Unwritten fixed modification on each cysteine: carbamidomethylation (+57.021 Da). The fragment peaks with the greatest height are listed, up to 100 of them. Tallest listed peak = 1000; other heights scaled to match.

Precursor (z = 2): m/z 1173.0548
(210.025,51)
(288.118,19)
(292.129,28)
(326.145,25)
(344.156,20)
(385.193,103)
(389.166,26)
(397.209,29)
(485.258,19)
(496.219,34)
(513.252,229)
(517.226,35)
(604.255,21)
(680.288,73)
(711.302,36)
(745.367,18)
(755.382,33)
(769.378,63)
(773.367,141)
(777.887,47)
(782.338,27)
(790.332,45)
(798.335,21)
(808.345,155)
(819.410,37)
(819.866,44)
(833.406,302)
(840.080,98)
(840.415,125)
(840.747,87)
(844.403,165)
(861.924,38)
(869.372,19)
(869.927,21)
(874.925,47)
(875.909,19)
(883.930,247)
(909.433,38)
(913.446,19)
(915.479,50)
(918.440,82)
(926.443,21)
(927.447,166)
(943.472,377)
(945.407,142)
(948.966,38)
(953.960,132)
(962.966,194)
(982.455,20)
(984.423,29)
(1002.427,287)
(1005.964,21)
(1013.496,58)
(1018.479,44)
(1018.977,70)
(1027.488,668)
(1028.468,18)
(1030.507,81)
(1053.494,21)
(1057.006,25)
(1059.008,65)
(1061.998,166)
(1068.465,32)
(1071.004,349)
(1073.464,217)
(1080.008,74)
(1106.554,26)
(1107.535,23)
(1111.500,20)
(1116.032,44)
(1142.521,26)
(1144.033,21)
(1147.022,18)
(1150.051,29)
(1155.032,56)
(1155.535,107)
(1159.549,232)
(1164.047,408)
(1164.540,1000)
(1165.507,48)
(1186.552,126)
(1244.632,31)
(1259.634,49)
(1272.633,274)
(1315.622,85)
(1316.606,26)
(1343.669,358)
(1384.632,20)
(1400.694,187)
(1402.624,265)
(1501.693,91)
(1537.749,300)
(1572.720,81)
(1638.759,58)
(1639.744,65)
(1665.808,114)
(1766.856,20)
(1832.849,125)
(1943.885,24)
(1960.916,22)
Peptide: NNRQPYAVSELAGHQTSAESW
How sure: 0.99
Mods: none | Chemical formula: C100H149N31O35 | Monoisotopic mass: 2344.0832 Da | Precursor error: +5.0 ppm | Measured neutral mass: 2344.095 Da
Annotated peaks:
  292.129 y2
  680.288 y6
  808.345 y7
  945.407 y8
  1002.427 y9
  1073.464 y10
  1186.552 y11
  1402.624 y13
  1501.693 y14
  1572.720 y15
  1832.849 y17
  1960.916 y18
  1059.008 y19^2
  1116.032 y20^2
  385.193 b3
  513.252 b4
  773.367 b6
  844.403 b7
  943.472 b8
  1030.507 b9
  1159.549 b10
  1272.633 b11
  1343.669 b12
  1400.694 b13
  1537.749 b14
  769.378 b14^2
  1665.808 b15
  833.406 b15^2
  1766.856 b16
  883.930 b16^2
  927.447 b17^2
  962.966 b18^2
  1027.488 b19^2
  1071.004 b20^2
  790.332 y7-H2O
  984.423 y9-H2O
  1943.885 y18-NH3
  926.443 b8-NH3
  1142.521 b10-NH3
  874.925 b16-H2O^2
  918.440 b17-H2O^2
  953.960 b18-H2O^2
  1018.479 b19-H2O^2
  1018.977 b19-NH3^2
  1061.998 b20-H2O^2
  485.258 a4
  915.479 a8
  1244.632 a11
  1164.047 p-H2O^2
  1164.540 p-NH3^2
  288.118 internal SAE
  389.166 internal TSAE

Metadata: The sample comes from Homo sapiens. The sample: strain: HEK-293T; material: cells. Proteins were digested with trypsin. Measured on Q Exactive (HCD).